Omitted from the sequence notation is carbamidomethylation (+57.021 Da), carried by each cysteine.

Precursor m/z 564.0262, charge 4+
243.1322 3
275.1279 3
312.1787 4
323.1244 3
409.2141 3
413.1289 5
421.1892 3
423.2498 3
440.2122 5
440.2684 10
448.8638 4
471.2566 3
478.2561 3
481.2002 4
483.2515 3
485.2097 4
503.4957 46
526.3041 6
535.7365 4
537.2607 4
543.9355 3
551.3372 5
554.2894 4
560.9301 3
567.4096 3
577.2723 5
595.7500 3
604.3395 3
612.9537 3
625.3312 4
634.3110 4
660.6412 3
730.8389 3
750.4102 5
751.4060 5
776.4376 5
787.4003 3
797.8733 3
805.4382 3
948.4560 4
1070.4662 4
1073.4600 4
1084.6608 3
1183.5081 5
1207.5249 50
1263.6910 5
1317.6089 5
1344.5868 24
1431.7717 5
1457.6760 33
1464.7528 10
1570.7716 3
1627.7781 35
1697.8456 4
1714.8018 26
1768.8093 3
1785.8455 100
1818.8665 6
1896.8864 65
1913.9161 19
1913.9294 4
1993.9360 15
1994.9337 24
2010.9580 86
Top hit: ELPQASGLLHHCCFYKHR (near certain, 99%)
Formula: C99H149N31O26S2; Theoretical neutral mass: 2252.0731 Da; Intensity explained: 78%; Cleavages seen: 13 of 17; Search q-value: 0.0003; Protein's organism: Homo sapiens; Stretches of unproven order: E1-L2, F14-Y15, H17-R18
What each peak is:
243.1322 3 b(2)
275.1279 3 internal HH
312.1787 4 y(2)
323.1244 3 none
409.2141 3 none
413.1289 5 none
421.1892 3 none
423.2498 3 y(3)-17
440.2122 5 none
440.2684 10 y(3)
448.8638 4 y(9)^3
471.2566 3 none
478.2561 3 none
481.2002 4 none
483.2515 3 none
485.2097 4 none
503.4957 46 y(16)^4
526.3041 6 none
535.7365 4 y(7)^2
537.2607 4 none
543.9355 3 none
551.3372 5 none
554.2894 4 none
560.9301 3 none
567.4096 3 none
577.2723 5 none
595.7500 3 y(8)-17^2
604.3395 3 none
612.9537 3 none
625.3312 4 none
634.3110 4 none
660.6412 3 none
730.8389 3 none
750.4102 5 y(5)
751.4060 5 none
776.4376 5 none
787.4003 3 none
797.8733 3 none
805.4382 3 none
948.4560 4 y(15)-18^2
1070.4662 4 y(7)
1073.4600 4 none
1084.6608 3 none
1183.5081 5 none
1207.5249 50 y(8)
1263.6910 5 none
1317.6089 5 none
1344.5868 24 y(9)
1431.7717 5 none
1457.6760 33 y(10)
1464.7528 10 none
1570.7716 3 y(11)
1627.7781 35 y(12)
1697.8456 4 none
1714.8018 26 y(13)
1768.8093 3 y(14)-17
1785.8455 100 y(14)
1818.8665 6 none
1896.8864 65 y(15)-17
1913.9161 19 y(15)
1913.9294 4 none
1993.9360 15 y(16)-17
1994.9337 24 y(16)-17 isotope
2010.9580 86 y(16)

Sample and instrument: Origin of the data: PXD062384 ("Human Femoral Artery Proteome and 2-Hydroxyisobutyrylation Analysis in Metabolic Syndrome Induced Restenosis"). Sample source (organism): Homo sapiens. Protease used: trypsin. Recorded on timsTOF Pro. Fragments with a clear isotope pattern were recalculated as singly charged ions.